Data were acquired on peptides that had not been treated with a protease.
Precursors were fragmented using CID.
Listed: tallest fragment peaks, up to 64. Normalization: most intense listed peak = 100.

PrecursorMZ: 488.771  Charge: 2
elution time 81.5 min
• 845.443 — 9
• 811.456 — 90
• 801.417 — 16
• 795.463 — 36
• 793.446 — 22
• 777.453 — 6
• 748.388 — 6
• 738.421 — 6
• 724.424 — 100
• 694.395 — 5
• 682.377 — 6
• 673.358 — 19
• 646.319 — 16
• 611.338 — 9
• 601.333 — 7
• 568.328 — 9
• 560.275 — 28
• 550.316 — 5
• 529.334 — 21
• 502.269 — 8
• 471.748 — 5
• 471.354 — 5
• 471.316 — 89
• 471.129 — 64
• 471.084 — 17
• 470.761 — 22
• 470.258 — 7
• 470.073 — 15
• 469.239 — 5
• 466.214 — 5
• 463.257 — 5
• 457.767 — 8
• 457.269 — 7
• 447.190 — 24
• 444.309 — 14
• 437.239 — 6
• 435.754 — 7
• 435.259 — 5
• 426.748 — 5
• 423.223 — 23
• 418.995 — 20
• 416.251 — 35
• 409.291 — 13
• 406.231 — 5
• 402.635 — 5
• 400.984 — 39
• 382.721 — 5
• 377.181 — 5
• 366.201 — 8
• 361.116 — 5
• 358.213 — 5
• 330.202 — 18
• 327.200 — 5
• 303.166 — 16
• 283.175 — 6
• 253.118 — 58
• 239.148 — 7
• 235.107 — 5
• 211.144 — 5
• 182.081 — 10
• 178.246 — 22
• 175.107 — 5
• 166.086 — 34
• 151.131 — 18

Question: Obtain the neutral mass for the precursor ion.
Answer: A neutral mass of 975.527 Da follows from (m/z − 1.00728) × 2.

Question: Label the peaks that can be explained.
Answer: 166.09 -> y1, 253.12 -> y2, 366.20 -> y3, 437.24 -> y4, 211.14 -> b2, 611.34 -> b6, 724.42 -> b7, 811.46 -> b8, 235.11 -> y2-H2O, 748.39 -> y7-H2O, 845.44 -> y8-H2O, 435.26 -> b4-H2O, 793.45 -> b8-H2O

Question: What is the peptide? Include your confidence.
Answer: LPLESALSF
P(correct): 99%

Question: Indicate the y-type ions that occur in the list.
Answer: y1, y2, y3 and y4.